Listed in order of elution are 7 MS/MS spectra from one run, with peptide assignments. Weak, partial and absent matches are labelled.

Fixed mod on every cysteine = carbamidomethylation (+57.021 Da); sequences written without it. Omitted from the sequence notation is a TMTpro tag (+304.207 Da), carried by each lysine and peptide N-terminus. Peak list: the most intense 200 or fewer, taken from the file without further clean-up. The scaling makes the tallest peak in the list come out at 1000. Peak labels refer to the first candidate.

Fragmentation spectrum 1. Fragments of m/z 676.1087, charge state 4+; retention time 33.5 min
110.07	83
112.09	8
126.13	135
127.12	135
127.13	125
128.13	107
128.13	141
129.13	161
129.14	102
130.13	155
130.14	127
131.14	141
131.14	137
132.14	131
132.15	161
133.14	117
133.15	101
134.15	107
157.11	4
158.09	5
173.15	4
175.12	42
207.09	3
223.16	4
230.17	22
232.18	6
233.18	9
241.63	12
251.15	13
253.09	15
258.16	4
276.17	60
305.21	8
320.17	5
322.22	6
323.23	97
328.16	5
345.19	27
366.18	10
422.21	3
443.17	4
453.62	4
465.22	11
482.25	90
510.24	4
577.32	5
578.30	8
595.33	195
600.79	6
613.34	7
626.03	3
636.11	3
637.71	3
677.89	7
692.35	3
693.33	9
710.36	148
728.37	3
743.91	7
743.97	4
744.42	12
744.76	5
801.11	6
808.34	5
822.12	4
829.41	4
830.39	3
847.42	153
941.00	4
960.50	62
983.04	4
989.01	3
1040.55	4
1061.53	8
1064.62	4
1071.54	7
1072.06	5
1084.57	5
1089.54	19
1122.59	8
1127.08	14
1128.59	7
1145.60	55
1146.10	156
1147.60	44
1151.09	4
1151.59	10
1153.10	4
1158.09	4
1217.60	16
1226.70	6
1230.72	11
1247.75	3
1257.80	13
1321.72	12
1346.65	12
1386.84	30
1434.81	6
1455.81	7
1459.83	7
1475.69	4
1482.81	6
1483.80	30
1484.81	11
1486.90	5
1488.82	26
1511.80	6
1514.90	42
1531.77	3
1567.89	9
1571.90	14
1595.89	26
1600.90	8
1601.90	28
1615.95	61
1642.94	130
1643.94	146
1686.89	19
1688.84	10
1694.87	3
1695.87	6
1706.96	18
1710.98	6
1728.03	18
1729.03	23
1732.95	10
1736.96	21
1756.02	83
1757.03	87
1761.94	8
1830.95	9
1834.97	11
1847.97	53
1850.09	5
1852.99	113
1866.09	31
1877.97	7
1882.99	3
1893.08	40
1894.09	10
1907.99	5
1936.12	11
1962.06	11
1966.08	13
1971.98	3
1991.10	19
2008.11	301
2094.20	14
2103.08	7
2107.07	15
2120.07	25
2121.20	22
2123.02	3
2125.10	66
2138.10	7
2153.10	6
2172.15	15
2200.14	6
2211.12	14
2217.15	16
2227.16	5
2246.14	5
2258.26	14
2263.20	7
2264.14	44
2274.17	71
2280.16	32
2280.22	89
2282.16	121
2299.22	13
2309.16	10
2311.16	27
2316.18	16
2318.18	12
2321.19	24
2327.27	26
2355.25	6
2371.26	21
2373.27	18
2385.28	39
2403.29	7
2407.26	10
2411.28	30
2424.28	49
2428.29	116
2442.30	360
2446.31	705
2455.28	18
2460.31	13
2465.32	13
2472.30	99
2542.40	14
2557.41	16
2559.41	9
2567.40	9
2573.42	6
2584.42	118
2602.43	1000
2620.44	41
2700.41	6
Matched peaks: no assignments
Likeliest peptide: no peptide assigned

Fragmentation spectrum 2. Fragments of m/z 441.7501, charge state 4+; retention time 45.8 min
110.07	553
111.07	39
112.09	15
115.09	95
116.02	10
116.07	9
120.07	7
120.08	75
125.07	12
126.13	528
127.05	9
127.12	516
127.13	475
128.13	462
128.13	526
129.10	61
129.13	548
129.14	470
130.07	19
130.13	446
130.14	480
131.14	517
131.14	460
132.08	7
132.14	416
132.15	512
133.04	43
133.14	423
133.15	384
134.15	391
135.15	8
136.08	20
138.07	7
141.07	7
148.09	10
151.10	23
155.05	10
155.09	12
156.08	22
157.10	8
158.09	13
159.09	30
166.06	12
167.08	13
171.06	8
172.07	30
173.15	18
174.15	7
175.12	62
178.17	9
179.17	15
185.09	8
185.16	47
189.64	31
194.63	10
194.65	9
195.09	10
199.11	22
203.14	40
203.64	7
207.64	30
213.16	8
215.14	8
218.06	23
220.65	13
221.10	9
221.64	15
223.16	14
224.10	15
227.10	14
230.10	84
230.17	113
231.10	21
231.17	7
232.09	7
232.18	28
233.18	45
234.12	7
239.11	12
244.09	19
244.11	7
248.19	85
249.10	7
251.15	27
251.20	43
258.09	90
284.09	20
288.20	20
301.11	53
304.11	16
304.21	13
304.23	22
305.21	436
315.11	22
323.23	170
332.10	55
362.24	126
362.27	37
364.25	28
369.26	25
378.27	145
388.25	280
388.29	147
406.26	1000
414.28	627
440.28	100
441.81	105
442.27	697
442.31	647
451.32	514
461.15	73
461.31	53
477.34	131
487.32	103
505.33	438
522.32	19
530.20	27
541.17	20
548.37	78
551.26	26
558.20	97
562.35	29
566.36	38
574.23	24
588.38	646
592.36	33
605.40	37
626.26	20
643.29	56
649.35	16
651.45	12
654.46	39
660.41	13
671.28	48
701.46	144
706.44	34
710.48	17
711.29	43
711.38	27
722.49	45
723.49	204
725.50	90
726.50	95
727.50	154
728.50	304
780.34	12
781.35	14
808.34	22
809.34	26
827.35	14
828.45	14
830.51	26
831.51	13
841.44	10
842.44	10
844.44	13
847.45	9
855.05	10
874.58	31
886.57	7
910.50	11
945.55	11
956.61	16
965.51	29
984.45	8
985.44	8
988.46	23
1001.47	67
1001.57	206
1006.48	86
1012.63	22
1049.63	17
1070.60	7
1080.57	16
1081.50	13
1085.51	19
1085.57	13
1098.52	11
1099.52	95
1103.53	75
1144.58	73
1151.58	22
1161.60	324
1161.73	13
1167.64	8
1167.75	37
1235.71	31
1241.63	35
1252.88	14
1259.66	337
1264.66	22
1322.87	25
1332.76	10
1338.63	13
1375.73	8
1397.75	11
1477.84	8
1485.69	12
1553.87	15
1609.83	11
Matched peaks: no assignments
Likeliest peptide: unidentified

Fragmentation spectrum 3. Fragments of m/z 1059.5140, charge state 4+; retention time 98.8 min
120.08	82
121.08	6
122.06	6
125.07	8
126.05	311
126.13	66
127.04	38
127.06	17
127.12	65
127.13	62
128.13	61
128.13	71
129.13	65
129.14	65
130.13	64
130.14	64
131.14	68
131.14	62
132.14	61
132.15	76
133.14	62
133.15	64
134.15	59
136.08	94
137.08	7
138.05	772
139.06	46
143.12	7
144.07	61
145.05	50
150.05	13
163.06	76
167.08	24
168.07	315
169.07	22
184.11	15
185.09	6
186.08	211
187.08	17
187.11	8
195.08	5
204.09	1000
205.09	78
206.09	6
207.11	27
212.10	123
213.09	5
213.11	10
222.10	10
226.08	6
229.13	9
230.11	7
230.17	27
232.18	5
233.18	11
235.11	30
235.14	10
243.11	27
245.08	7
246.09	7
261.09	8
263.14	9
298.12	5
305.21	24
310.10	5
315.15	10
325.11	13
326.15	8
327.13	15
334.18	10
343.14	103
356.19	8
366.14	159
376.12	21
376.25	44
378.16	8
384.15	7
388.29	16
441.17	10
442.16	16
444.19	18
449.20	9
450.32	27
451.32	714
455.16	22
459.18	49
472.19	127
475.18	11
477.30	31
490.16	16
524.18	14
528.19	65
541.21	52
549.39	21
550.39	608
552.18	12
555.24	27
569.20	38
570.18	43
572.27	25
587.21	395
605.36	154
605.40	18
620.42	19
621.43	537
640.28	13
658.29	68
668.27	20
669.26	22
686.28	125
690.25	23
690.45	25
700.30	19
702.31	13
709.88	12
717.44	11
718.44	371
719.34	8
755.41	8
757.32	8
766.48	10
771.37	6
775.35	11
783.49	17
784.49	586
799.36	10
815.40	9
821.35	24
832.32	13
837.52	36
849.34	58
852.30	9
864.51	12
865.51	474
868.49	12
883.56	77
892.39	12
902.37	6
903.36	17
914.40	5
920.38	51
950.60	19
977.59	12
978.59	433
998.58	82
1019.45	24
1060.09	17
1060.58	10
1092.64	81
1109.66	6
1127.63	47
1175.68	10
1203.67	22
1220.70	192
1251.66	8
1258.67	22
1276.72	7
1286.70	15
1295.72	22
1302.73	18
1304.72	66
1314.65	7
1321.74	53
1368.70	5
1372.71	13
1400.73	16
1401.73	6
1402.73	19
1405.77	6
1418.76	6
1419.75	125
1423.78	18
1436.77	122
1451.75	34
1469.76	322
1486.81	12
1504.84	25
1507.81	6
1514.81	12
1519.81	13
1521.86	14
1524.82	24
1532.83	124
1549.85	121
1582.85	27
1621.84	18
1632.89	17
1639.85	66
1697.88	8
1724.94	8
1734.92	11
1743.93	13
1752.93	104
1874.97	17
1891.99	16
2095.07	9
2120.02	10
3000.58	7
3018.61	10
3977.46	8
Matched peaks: no assignments
Likeliest peptide: no peptide assigned

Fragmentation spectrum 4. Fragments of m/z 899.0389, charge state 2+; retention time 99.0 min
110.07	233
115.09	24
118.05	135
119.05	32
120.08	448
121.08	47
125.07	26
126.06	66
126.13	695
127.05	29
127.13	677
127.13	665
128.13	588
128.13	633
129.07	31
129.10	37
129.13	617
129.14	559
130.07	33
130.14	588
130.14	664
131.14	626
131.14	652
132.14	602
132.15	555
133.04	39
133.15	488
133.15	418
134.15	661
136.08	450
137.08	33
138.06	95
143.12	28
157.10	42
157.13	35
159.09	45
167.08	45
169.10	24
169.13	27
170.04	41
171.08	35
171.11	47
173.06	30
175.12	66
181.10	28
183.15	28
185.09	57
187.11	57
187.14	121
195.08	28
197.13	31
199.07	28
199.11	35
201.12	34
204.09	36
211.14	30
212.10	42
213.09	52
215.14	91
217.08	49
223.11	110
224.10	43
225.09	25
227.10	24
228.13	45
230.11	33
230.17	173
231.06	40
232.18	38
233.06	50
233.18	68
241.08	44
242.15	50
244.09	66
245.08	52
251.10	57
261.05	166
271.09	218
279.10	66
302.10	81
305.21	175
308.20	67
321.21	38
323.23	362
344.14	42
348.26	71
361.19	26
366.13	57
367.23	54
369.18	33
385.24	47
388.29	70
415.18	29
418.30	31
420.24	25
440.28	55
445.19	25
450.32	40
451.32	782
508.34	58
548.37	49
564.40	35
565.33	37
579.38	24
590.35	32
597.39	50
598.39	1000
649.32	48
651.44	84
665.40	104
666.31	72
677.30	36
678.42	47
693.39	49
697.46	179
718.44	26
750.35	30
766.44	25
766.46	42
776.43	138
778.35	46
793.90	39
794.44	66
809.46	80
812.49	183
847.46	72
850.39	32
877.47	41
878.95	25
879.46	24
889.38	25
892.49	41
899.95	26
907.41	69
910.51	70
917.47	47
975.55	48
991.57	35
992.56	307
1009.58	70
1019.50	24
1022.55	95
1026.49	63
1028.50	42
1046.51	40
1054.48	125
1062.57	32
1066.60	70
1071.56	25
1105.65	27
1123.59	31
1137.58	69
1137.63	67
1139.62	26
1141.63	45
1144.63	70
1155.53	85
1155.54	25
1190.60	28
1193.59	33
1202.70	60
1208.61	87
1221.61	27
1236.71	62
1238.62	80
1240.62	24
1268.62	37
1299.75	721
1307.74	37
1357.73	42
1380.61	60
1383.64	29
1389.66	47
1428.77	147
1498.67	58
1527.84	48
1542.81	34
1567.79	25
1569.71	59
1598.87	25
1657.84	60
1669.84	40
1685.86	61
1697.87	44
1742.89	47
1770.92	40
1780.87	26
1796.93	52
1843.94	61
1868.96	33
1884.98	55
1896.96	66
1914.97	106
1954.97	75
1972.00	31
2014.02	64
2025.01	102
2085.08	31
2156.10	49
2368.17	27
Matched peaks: no assignments
Likeliest peptide: unassigned

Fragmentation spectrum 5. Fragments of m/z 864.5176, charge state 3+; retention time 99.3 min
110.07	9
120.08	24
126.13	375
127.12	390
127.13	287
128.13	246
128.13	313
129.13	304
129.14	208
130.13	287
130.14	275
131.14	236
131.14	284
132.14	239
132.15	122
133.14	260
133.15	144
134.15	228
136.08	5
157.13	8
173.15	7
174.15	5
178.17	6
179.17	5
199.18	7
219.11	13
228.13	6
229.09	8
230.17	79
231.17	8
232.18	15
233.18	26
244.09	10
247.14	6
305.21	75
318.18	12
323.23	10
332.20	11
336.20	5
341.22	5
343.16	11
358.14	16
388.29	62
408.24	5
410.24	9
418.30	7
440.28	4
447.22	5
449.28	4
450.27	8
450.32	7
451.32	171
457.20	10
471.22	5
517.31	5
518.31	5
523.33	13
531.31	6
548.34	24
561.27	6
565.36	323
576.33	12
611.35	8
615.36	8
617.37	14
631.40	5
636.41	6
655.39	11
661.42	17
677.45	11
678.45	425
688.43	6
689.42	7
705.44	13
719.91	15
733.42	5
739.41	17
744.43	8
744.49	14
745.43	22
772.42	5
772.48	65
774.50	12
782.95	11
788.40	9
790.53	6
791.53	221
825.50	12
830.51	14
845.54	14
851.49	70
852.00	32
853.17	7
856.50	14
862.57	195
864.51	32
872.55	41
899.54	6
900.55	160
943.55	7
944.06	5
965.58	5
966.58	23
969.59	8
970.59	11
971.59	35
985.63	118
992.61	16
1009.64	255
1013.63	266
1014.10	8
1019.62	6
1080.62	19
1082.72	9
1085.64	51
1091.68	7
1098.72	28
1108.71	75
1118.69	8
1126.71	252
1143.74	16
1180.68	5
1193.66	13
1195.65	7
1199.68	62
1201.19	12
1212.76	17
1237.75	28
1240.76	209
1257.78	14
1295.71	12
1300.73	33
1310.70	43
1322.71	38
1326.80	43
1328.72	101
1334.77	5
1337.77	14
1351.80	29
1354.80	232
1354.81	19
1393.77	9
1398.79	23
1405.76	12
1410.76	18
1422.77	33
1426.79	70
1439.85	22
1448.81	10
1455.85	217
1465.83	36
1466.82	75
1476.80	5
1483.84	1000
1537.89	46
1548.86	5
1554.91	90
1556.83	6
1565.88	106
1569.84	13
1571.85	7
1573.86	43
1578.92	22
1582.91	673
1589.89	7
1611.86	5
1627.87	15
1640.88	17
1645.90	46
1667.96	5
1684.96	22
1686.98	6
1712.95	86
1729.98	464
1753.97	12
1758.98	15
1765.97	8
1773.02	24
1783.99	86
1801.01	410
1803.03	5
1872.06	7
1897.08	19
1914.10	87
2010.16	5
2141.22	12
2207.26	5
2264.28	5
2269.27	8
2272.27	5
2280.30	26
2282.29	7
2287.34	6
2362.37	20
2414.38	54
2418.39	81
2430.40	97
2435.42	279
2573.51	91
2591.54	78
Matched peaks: no assignments
Likeliest peptide: no confident match

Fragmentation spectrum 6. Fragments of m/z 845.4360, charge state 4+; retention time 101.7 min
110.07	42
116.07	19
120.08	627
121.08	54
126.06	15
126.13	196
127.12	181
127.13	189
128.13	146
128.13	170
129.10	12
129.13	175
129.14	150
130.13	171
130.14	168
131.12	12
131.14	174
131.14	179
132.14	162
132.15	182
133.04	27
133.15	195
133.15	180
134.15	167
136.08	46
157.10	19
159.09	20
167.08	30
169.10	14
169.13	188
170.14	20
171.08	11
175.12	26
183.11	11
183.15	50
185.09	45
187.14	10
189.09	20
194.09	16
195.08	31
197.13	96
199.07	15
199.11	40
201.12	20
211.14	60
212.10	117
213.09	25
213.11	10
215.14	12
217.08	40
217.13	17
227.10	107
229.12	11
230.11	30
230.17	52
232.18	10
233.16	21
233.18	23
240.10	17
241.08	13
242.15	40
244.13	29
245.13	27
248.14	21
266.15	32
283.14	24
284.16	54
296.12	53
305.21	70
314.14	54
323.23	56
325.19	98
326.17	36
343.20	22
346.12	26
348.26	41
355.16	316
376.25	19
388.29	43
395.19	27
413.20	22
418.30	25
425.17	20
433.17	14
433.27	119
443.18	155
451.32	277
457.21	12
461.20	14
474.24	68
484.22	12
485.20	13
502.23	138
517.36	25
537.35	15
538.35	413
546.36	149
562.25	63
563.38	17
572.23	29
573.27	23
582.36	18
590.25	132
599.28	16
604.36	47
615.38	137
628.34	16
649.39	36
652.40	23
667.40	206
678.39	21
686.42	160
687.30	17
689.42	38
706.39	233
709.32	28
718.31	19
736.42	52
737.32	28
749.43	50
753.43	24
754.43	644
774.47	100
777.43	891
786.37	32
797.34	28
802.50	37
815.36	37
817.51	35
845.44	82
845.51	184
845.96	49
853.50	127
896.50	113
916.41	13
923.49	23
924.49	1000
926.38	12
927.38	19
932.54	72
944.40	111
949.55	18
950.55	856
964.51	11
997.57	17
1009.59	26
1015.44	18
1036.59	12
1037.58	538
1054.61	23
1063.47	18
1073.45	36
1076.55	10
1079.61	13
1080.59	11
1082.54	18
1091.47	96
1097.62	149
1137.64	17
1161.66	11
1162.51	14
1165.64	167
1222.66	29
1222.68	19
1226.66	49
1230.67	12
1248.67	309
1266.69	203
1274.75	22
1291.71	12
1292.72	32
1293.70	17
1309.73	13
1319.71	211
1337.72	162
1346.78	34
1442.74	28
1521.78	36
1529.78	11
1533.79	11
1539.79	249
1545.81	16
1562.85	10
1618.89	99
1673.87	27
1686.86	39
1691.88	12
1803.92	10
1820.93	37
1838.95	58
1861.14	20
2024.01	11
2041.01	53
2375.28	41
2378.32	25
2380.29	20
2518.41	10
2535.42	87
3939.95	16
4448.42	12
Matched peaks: no assignments
Likeliest peptide: no confident match

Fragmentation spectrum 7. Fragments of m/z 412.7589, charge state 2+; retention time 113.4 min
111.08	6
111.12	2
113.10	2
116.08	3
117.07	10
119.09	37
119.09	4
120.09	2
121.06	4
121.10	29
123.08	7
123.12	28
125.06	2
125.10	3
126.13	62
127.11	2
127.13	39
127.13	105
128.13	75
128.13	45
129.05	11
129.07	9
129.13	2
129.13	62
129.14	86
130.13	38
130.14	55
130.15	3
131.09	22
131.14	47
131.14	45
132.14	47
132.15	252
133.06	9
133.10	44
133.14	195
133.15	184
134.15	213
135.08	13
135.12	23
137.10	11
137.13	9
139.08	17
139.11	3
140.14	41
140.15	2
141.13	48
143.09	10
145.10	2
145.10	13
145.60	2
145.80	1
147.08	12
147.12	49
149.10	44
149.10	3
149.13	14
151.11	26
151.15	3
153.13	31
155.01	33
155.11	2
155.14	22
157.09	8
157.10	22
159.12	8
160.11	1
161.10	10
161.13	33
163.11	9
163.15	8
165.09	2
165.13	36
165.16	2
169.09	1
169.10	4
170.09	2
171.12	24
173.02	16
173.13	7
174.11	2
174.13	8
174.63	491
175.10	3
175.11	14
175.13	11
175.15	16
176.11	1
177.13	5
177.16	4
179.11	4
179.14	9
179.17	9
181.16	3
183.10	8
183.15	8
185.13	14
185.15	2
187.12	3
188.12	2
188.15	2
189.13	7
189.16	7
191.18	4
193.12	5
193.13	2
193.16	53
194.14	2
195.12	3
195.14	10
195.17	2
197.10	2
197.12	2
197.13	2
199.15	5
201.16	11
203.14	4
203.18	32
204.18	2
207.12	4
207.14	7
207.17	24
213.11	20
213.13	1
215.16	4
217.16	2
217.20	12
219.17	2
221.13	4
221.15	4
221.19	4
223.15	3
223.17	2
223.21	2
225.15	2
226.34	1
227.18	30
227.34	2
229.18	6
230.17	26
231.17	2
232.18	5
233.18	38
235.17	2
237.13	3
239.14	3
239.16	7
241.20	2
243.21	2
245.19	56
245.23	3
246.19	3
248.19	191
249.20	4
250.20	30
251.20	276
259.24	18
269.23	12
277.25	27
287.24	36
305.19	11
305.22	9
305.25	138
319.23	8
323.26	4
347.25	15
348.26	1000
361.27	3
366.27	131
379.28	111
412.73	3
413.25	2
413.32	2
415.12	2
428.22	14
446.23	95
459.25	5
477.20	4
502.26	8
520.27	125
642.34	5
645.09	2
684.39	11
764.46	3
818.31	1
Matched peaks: no assignments
Likeliest peptide: not identified

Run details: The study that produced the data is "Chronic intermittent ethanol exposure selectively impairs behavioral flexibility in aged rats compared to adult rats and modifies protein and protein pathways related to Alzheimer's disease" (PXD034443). This one is from Rattus norvegicus. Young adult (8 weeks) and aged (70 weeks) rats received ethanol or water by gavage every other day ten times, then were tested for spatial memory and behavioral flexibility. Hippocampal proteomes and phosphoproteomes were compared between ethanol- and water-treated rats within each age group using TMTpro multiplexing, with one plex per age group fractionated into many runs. The protease used was trypsin. The measurements were made on Q Exactive HF.